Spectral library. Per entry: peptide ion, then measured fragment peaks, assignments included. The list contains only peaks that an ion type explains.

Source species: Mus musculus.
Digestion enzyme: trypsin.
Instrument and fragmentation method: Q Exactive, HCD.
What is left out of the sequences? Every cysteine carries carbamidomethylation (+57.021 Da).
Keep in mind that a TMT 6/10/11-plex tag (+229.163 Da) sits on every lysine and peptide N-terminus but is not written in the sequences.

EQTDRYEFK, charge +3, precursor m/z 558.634
BEGIN PEAKS
102.06 → 10 [Imm-E],
120.08 → 11 [Imm-F],
136.08 → 27 [Imm-Y],
230.17 → 100 [tag ion],
331.22 → 7 [a1],
359.21 → 16 [b1],
376.28 → 38 [y1],
430.23 → 8 [b5++],
486.28 → 23 [y5++],
487.27 → 17 [b2],
523.34 → 32 [y2],
588.32 → 7 [b3],
634.37 → 7 [y3-H2O],
652.39 → 13 [y3],
703.34 → 17 [b4],
815.45 → 10 [y4],
842.42 → 11 [b5-NH3]
END PEAKS
Confidence: 0.99

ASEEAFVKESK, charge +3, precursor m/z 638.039
BEGIN PEAKS
120.08 → 25 [Imm-F],
230.17 → 100 [tag ion],
273.21 → 11 [a1],
301.21 → 13 [b1],
376.28 → 25 [y1],
388.24 → 6 [b2],
463.31 → 23 [y2],
475.31 → 5 [y4++],
517.28 → 12 [b3],
592.35 → 15 [y3],
633.89 → 10 [y7++],
646.33 → 14 [b4],
660.88 → 7 [b8++],
717.36 → 14 [b5],
725.40 → 7 [b9++],
864.43 → 11 [b6],
949.61 → 5 [y4],
963.50 → 9 [b7]
END PEAKS
Confidence: 0.99